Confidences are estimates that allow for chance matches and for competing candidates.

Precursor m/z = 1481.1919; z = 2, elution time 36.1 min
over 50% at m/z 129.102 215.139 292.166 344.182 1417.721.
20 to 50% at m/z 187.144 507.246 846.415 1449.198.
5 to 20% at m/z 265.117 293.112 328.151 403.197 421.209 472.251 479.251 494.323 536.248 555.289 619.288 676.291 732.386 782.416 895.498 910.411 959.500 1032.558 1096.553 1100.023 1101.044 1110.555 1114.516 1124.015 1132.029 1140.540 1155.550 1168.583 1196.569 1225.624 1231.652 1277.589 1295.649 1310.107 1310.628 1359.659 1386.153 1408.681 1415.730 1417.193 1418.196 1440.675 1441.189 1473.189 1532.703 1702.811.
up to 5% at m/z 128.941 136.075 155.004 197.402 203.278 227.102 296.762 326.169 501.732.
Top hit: TIEYKPETSFNYEAGAHLNLM[Oxidation]GGQM[Oxidation]K, 90%
Mods: oxidation on M21 and oxidation on M25; Calculated mass: 2960.3684 Da; Matched intensity: 53%; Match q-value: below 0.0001; Neutral mass: 2960.369 Da
Peak identities: 129.10 y1-H2O+; 136.08 immonium Y; 187.14 a2+; 215.14 b2+; 326.17 b3-H2O+; 328.15 internal-PET; 344.18 b3+; 403.20 internal-EYK-H2O; 421.21 internal-EYK; 472.25 y5-CH4SO+; 479.25 a4+; 507.25 b4+; 536.25 y5+; 619.29 y6-CH4SO+; 676.29 internal-PETSFN; 732.39 b6+; 846.42 y8-CH4SO+; 910.41 y8+; 959.50 y9-CH4SO+; 1096.55 y10-CH4SO+; 1168.58 a10+; 1196.57 b10+; 1295.65 y13-CH4SO+; 1310.63 b11+; 1359.66 y13+; 1449.20 prec-CH4SO++

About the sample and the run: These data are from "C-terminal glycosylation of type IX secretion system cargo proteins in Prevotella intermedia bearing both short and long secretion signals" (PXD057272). Taxonomy: Prevotella intermedia ATCC 25611 = DSM 20706. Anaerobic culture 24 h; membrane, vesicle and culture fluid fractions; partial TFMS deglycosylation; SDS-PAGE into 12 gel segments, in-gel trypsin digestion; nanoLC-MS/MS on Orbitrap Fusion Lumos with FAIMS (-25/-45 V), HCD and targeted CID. Sample conditions: strain: ATCC 25611; medium: brain-heart infusion and tryptic soy broth with hemin, vitamin K and cysteine; time: 24 h growth. The digesting enzyme was trypsin. Data acquired on Orbitrap Fusion Lumos.